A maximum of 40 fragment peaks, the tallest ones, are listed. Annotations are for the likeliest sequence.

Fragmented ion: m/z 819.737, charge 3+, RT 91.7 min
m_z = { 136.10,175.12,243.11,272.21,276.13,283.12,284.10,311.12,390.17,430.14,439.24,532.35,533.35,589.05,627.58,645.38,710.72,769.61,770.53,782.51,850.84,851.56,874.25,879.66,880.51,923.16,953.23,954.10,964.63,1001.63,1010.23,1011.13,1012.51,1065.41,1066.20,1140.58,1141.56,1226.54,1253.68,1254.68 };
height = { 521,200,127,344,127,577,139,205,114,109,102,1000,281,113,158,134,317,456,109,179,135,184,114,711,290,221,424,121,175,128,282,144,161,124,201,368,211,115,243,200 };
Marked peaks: y4 532.35; y15++ 879.66; a2 283.12; immonium Y 136.10; y13++ 769.61; y16++ 953.23; y9 1140.58; y17++ 1010.23; y4 iso1 533.35; y10 1253.68; y9 iso1 1141.56; b2 311.12; y1 175.12; y10 iso1 1254.68; y6 782.51; y8 1012.51; y10++ 627.58; y14++ 850.84; y5 645.38; b3 439.24
Possible peptides:
- YFQNFGYGNIIQDDHIPFLR | near certain
Elemental formula: C116H161N29O31 | Calculated monoisotopic mass: 2456.1913 Da | Explained intensity: 66% | Bond coverage: 13 of 19 | Protein match: Glutaminyl-peptide cyclotransferase (Qpct, Q9CYK2) | Order taken from the database: Y1-F2, G8-I10, P17-L19

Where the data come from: Sample from Mus musculus. Proteolysis: trypsin. Mass spectrometer: Orbitrap Fusion. Fragmentation method: HCD. Fragment m/z values are accurate only to about 0.5.